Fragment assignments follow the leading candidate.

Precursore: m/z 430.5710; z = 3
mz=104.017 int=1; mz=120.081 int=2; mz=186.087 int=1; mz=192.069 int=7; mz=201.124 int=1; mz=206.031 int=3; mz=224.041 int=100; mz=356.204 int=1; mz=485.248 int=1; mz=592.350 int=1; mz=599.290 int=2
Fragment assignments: 592.35 (y5); 356.20 (b3); 485.25 (b4); 599.29 (b5); 120.08 (imm. F)
Leading candidate: RQAENVANFLK
Est. probability: 0.90
Alternatives: none found
Monoisotopic mass: 1288.6888 Da; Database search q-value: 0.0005; Protein match: Single-stranded DNA-binding protein A (ssbA, P37455); Protein's organism: Bacillus subtilis; Order not fixed by the main ion series: R1-A3, A7-K11

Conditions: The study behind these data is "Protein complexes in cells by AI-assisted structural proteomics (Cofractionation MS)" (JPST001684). The material is from Bacillus subtilis subsp. subtilis str. 168. The sample: strain: 168. Digestion enzyme: trypsin. Which instrument? Q Exactive.